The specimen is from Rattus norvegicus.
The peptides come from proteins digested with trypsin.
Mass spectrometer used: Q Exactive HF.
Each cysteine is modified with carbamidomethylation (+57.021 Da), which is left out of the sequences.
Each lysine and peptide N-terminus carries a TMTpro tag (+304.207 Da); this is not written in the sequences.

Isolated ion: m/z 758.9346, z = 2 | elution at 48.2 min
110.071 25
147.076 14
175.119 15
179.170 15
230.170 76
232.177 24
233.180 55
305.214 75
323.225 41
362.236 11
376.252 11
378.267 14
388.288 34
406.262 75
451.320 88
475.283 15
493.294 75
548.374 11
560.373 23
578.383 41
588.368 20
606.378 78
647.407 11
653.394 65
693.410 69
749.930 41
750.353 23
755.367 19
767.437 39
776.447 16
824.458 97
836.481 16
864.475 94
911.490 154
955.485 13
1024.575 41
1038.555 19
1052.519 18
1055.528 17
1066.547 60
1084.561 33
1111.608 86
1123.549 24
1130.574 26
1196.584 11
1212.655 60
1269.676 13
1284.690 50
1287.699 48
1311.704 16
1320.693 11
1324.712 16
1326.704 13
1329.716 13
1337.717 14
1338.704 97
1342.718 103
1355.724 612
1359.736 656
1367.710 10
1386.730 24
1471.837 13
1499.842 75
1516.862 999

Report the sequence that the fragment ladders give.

The precursor, m/z 758.9346 with charge state 2+, has neutral mass 1515.855 Da.

y series, read from the C-terminus, beginning at water plus a proton (19.018):
y1 451.320: +432.302 = K(+304.21)
y(n) 653.394: +202.074 = a gap that could be A + M, or D + S
y(n) 767.437: +114.043 = N
y(n) 824.458: +57.021 = G
y(n) 911.490: +87.032 = S
y(n) 1024.575: +113.085 = L/I
y(n) 1111.608: +87.033 = S
Final y -> MH+: 405.25 = T with the terminal +304.21

b ions, from the N-terminus, starting at a proton (1.007):
b1 406.262: +405.255 = T with the terminal +304.21
b2 493.294: +87.032 = S
b3 606.378: +113.084 = L/I
b4 693.410: +87.032 = S
b6 864.475: +171.065 = a gap that could be G + N
b(n) 1066.547: +202.072 = a gap that could be A + M, or D + S
Between the last b ion and the whole peptide (MH+ - H2O): 432.30 = K(+304.21)

Partial sequence: TSLSGN<gap 202.072>K. L = Leu or Ile.

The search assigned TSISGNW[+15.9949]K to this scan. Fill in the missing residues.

202.072: W[+15.9949], 202.074 by calculation
Whole peptide: calculated 1515.854 Da, measured 1515.855.

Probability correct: 90%
Labelled peaks: tag ion (305.214), a1 (378.267), b1 (406.262), y1 (451.320), b2-H2O (475.283), b2 (493.294), a3 (578.383), b3-H2O (588.368), b3 (606.378), y2 (653.394), b4 (693.410), p-H2O++ (749.930), y3 (767.437), y4 (824.458), a6 (836.481), b6 (864.475), y5 (911.490), y6 (1024.575), a7 (1038.555), b7 (1066.547), y7 (1111.608), p (1516.862)